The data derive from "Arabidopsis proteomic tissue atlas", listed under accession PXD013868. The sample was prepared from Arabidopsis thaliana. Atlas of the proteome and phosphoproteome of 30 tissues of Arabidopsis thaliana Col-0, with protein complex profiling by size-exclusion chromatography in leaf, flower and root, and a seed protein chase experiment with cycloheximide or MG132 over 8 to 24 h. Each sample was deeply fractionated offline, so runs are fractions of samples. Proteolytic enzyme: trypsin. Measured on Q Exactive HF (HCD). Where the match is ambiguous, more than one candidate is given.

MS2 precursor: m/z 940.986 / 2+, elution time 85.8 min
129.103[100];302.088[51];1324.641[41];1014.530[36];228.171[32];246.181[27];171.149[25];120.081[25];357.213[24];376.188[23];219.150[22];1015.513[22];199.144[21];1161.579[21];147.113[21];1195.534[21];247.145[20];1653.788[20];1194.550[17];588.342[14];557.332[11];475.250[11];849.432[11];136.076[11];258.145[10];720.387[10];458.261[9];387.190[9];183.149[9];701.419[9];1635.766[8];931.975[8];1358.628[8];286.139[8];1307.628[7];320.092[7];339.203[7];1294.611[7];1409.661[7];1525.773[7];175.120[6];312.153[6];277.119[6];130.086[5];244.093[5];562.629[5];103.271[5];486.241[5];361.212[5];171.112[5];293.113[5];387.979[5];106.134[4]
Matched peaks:
y1	147.113
y2	246.181
y3	361.212
y4	475.250
y5	588.342
y6	701.419
y9	1161.579
y10	1324.641
y13	1653.788
b2	228.171
b3	357.213
b4	458.261
b5	557.332
b6	720.387
b7	849.432
y1-H2O	129.103
y1-NH3	130.086
y8-H2O	1014.530
y8-NH3	1015.513
y10-NH3	1307.628
b3-H2O	339.203
prec-H2O++	931.975
internal-KE	258.145
internal-YE	293.113
imm Y	136.076
Candidate sequences:
#1 VKETVYEW[+15.9949]ELLNDVK	0.75
#2 another sequence or form	0.25
Observed mass: 1879.957 Da